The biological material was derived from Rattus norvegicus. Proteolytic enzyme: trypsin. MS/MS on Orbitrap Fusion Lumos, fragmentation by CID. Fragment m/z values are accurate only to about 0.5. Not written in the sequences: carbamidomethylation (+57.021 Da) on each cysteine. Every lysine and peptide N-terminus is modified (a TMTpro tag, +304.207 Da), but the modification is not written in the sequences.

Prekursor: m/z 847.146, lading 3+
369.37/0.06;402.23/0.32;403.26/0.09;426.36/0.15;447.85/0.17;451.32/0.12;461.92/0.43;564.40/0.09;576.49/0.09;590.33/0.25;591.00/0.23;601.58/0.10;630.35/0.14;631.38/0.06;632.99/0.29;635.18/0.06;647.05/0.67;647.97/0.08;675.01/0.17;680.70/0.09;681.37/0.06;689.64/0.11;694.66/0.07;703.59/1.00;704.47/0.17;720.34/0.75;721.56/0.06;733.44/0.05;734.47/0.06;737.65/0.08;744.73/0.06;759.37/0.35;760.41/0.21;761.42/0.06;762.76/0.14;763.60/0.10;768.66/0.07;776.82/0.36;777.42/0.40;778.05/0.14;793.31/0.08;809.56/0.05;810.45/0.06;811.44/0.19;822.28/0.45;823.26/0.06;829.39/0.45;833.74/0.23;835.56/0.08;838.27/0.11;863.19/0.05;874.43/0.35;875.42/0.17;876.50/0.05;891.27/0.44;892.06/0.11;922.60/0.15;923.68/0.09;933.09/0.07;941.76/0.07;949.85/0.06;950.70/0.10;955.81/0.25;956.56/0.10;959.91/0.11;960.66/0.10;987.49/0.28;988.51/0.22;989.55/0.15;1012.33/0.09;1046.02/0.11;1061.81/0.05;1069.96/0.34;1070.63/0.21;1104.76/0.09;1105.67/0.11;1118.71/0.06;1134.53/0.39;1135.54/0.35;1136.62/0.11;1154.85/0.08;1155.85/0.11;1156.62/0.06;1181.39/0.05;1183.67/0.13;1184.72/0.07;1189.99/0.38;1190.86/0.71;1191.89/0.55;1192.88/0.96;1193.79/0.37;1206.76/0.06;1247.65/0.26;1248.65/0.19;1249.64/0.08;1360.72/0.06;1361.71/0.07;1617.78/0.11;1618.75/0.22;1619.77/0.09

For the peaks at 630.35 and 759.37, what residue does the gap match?
The gap comes to 129.02. The residue that fits is glutamate (E), residue mass 129.04.

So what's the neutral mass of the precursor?
Taking the proton mass 1.00728 off the m/z and then multiplying by 3 gives 2538.416 Da.

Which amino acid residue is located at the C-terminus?
It is arginine (R).

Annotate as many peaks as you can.
y4 at 402.23 | y6 at 630.35 | y7 at 759.37 | y8 at 874.43 | y9 at 987.49 | y10 at 1134.53 | y11 at 1247.65 | y12 at 1360.72 | y12²⁺ at 681.37 | y14 at 1617.78 | y14²⁺ at 809.56 | b1²⁺ at 369.37 | b2²⁺ at 426.36 | b3 at 922.60 | b3²⁺ at 461.92 | b5²⁺ at 590.33 | b6²⁺ at 647.05 | b7²⁺ at 703.59 | b8²⁺ at 777.42 | b9²⁺ at 833.74 | b10²⁺ at 891.27 | b11²⁺ at 955.81 | b12²⁺ at 1012.33 | b13²⁺ at 1069.96 | b15²⁺ at 1154.85 | y4 iso1 at 403.26 | y6 iso1 at 631.38 | y7 iso1 at 760.41 | y8 iso1 at 875.42 | b3 iso1 at 923.68 | y10 iso1 at 1135.54 | y11 iso1 at 1248.65

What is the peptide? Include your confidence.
{"KNAPCILFIDEIDAVGR": "99%"}

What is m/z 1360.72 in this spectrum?
The ion observed at m/z 1360.72 is y12. It represents the last 12 residues (ILFIDEIDAVGR), charge 1+.

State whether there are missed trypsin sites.
The missed-cleavage count is 1, with no cut after K1.

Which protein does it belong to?
AFG3 like matrix AAA peptidase subunit 2 (Afg3l2, F1LN92), residues 397 to 413.

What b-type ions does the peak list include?
b1, b2, b3, b5, b6, b7, b8, b9, b10, b11, b12, b13 and b15.